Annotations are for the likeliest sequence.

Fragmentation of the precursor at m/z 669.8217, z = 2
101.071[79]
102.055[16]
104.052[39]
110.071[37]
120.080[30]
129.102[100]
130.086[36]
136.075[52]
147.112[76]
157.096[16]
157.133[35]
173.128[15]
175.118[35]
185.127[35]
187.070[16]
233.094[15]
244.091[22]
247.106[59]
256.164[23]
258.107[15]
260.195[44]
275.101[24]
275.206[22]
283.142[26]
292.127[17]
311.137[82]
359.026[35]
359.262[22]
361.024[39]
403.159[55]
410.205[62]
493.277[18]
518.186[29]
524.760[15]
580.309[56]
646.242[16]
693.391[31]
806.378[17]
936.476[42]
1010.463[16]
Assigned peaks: y1-H2O = 129.10, immonium Q = 101.07, y1 = 147.11, a2 = 247.11, y5 = 580.31, b3 = 403.16, immonium Y = 136.08, y8 = 936.48, immonium M = 104.05, y1-NH3 = 130.09, y6 = 693.39, b4 = 518.19, b2 = 275.10, y2 = 275.21, y4 = 493.28, b5 = 646.24
First choice: [Gln->pyro-Glu]-QYQDQLSSMKK
Certainty: 99%
Lower-ranked matches: n/a
Elemental formula: C57H91N15O20S
Calculated monoisotopic mass: 1337.6286 Da
Bond coverage: 8 of 10
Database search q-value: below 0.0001
Source protein: POF1B helix-loop-helix domain-containing protein (pof1b, A0A671VND1)
Location: 212-222
Taxon: Sparus aurata
Neutral mass: 1337.629 Da

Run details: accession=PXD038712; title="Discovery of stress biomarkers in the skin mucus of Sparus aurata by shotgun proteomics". The sample under study is from Sparus aurata. The sample: material: skin mucus; treatment: hypoxia. Digestion enzyme: trypsin. The mass spectrometer used for acquisition was Q Exactive.